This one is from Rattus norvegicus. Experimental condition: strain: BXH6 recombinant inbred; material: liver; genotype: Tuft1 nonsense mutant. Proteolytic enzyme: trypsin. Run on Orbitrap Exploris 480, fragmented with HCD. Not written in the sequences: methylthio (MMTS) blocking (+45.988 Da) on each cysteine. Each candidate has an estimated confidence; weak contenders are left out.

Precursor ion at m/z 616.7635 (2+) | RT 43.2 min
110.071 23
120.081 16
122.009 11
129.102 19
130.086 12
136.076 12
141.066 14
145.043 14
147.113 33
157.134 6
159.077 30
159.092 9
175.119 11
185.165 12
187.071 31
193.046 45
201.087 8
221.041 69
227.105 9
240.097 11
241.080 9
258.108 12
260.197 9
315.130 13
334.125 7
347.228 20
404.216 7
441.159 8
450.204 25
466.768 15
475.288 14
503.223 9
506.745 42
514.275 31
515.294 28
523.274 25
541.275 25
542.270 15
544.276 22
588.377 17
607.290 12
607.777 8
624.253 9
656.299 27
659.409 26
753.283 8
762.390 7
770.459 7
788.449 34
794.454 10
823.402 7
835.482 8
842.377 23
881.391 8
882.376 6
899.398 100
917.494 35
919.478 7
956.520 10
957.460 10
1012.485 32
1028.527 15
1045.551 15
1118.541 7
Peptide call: CALGWDHQEK
Reliability: almost certain
Explained intensity: 48%
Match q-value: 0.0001
Order taken from the database: Q8-E9
Ions assigned: immonium H = 110.071 | a1 = 122.009 | y1-H2O = 129.102 | y1-NH3 = 130.086 | y1 = 147.113 | immonium W = 159.092 | a2 = 193.046 | b2 = 221.041 | QE-H2O internal = 240.097 | QE internal = 258.108 | b3 = 334.125 | y3 = 404.216 | y7++ = 450.204 | y8++ = 506.745 | y4 = 541.275 | y9++ = 542.270 | y5 = 656.299 | y6 = 842.377 | y7-H2O = 881.391 | y7-NH3 = 882.376 | y7 = 899.398 | y8 = 1012.485
Likely co-fragmented peptide: GEQEEALQSLK (2+, m/z 616.31): b2 = 187.071 | y2 = 260.197 | b3 = 315.130 | y3 = 347.228 | y4 = 475.288 | y6 = 659.409 | y7 = 788.449 | y8 = 917.494 | y9 = 1045.551